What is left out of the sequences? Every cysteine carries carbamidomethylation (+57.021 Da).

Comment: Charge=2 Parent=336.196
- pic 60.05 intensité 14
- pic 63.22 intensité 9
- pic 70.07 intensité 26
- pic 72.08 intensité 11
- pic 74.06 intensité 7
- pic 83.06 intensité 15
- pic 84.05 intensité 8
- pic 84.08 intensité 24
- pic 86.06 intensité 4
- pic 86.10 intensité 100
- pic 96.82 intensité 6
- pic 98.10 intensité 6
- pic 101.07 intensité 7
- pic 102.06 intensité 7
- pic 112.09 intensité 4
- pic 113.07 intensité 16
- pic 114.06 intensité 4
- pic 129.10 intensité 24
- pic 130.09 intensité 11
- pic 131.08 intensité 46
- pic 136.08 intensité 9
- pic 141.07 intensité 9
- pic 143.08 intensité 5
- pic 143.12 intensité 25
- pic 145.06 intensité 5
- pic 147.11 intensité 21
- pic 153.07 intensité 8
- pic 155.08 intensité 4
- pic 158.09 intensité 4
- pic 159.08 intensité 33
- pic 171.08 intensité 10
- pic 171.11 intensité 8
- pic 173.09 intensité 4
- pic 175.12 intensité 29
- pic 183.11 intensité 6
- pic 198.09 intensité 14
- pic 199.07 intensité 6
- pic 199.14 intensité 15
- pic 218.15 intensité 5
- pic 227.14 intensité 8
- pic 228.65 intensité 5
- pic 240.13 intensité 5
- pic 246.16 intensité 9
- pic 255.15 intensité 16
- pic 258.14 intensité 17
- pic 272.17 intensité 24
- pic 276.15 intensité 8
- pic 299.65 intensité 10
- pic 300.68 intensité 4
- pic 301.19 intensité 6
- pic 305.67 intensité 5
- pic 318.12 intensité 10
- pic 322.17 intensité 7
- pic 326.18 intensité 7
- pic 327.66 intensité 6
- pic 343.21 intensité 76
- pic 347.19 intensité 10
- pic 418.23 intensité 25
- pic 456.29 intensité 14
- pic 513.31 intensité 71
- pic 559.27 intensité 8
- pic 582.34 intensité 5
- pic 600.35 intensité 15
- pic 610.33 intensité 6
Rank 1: ASGIAPR
Confidence in the match: 0.99
Close rivals: nothing close
Modifications: none
Formula: C28H50N10O9
Intensity explained: 61%
Backbone bonds with an ion: 6 of 6
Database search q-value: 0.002
Precursor neutral mass: 670.377 Da
Peptide ends: one end was not made by the enzyme
Fragment assignments:
86.10,immonium L/I
343.21,y3
513.31,y5
131.08,a2
159.08,b2
175.12,y1
70.07,immonium P
143.12,internal-GI-28
272.17,y2
258.14,internal-SGI
255.15,y2-17
600.35,y6
60.05,immonium S
456.29,y4
198.09,b3-18
141.07,b2-18
171.11,internal-GI
326.18,y3-17
228.65,y4^2
582.34,y6-18
145.06,internal-SG
240.13,internal-SGI-18
300.68,y6^2
112.09,immonium R-17
158.09,y1-17

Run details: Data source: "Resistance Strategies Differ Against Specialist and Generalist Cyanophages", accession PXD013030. Recorded for this sample: organism: Synechococcus; treatment: cyanophage infection. Digestion was done with trypsin. Run on Q Exactive, fragmented with HCD.